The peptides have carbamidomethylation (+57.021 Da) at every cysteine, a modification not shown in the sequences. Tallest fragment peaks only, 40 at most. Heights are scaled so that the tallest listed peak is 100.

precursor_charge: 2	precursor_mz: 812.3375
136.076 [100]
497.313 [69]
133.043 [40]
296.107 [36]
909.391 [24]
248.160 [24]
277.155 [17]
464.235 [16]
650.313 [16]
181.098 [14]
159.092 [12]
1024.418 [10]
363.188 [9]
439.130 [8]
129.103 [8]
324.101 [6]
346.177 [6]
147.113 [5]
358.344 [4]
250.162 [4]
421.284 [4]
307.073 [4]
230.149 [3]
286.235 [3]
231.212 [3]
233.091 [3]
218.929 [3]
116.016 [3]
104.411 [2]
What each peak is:
147.113: y1
248.160: y2
363.188: y3
464.235: y4
650.313: y5
909.391: y8
1024.418: y9
277.155: b2
129.103: y1-H2O
230.149: y2-H2O
296.107: int(YC-CO)
324.101: int(YC)
439.130: int(CYD)
133.043: Imm-C(cam)
136.076: Imm-Y
159.092: Imm-W
Peptide call: LYCYDGSDWTDTK
Certainty: 0.99
Alternatives: none
Modifications: only the fixed ones; Elemental formula: C71H98N16O26S; Matched intensity: 73%; From protein: Lipoprotein (HMPREF9195_00934, A0AA87NRF3); Observed mass: 1622.660 Da; Order not fixed by the main ion series: L1-Y2, C3-Y4, G6-D8

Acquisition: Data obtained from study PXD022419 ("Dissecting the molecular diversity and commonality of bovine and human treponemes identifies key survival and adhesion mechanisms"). Sample details: material: cell pellet. Protease for the digest: trypsin. Analysis was carried out on Q Exactive.